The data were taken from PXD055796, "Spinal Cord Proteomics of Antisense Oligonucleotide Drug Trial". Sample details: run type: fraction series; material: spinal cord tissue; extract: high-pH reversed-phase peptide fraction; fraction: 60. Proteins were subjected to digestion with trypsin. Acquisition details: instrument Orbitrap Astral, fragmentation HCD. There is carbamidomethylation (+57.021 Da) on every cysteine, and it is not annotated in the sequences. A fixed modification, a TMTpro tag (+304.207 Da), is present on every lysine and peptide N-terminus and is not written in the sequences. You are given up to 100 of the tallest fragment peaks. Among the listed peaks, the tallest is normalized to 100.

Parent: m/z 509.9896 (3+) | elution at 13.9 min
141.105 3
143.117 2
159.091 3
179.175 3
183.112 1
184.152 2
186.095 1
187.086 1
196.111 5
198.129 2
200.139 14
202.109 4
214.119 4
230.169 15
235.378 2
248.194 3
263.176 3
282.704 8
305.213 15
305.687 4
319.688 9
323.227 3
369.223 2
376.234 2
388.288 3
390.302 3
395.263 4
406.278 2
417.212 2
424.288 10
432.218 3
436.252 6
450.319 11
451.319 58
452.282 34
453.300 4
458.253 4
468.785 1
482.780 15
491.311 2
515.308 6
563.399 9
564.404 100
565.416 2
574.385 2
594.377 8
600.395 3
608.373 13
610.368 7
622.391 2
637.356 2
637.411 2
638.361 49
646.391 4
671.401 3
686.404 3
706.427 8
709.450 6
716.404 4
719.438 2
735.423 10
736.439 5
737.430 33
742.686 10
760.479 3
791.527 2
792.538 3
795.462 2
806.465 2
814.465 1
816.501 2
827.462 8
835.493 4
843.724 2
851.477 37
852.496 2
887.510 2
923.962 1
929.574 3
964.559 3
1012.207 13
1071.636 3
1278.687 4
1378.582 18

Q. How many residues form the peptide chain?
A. 7 residues in total.

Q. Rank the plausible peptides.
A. FWVNILK
Probability correct: 0.99

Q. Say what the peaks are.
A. 159.091 (Imm-W), 214.119 (int VN), 282.704 (y2²⁺), 305.213 (cleaved tag), 424.288 (a1), 451.319 (y1), 452.282 (b1), 564.404 (y2), 610.368 (a2), 638.361 (b2), 737.430 (b3), 791.527 (y4), 851.477 (b4), 964.559 (b5)

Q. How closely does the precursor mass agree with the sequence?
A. Taking 509.9896 as the calculated m/z, the error equals 0.0 ppm.